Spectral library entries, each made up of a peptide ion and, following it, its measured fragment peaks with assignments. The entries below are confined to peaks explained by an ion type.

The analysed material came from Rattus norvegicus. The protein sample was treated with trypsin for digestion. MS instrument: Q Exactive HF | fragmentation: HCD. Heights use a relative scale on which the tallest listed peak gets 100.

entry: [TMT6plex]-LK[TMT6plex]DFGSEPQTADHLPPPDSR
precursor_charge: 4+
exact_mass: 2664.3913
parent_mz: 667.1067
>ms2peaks
• 110.0718 100% [immonium H]
• 175.1191 15% [y1]
• 230.1709 45% [tag ion]
• 262.1513 66% [y2]
• 315.2615 11% [a1]
• 334.6745 17% [y6++]
• 343.2550 28% [b1]
• 407.1908 19% [PPPD internal]
• 408.2744 11% [b3++]
• 513.2305 11% [PQTAD internal]
• 571.2819 17% [y5]
• 618.3565 37% [b7++]
• 629.0042 35% [b13+++]
• 730.9089 20% [b9++]
• 781.4260 20% [y7]
• 874.4702 84% [b12++]
• 943.0049 12% [b13++]
• 1235.7090 11% [b7]
Confidence: 99%

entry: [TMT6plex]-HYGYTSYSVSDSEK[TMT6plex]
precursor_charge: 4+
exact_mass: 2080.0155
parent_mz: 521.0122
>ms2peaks
• 102.0555 9% [immonium E]
• 110.0717 30% [immonium H]
• 136.0758 52% [immonium Y]
• 171.0770 7% [TS-H2O internal]
• 175.0716 8% [SD-CO internal]
• 189.0874 9% [TS internal]
• 203.0665 15% [SD internal]
• 230.1701 26% [tag ion]
• 367.2288 15% [b1]
• 375.6928 7% [b4++]
• 376.2759 100% [y1]
• 417.2101 13% [b5-H2O++]
• 426.2144 12% [b5++]
• 460.7267 26% [b6-H2O++]
• 469.7317 12% [b6++]
• 487.3074 7% [y2-H2O]
• 505.3198 32% [y2]
• 530.2922 7% [b2]
• 542.2596 8% [b7-H2O++]
• 585.7756 32% [b8-H2O++]
• 587.3141 14% [b3]
• 592.3513 35% [y3]
• 707.3778 14% [y4]
• 750.3757 17% [b4]
• 776.3963 11% [y5-H2O]
• 794.4102 16% [y5]
• 851.4242 7% [b5]
• 920.4489 9% [b6-H2O]
• 938.4531 9% [b6]
Confidence: 99%

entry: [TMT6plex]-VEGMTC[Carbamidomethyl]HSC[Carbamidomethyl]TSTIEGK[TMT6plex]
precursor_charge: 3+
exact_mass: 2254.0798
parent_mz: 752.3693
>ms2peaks
• 110.0718 82% [immonium H]
• 230.1707 51% [tag ion]
• 376.2761 18% [y1]
• 433.2981 70% [y2]
• 522.7451 32% [b7++]
• 562.3410 100% [y3]
• 566.2603 51% [b8++]
• 637.2722 17% [b9-H2O++]
• 675.4322 46% [y4]
• 687.7955 18% [b10-H2O++]
• 696.7961 16% [b10++]
• 731.3076 16% [b11-H2O++]
• 746.3665 28% [parent-H2O+++]
• 747.3858 32% [b5]
• 776.4734 49% [y5]
• 781.8340 28% [b12-H2O++]
• 863.5088 51% [y6]
• 907.4236 52% [b6]
• 964.5620 35% [y7]
• 1044.4873 14% [b7]
• 1124.5857 27% [y8]
• 1211.6199 33% [y9]
Confidence: 99%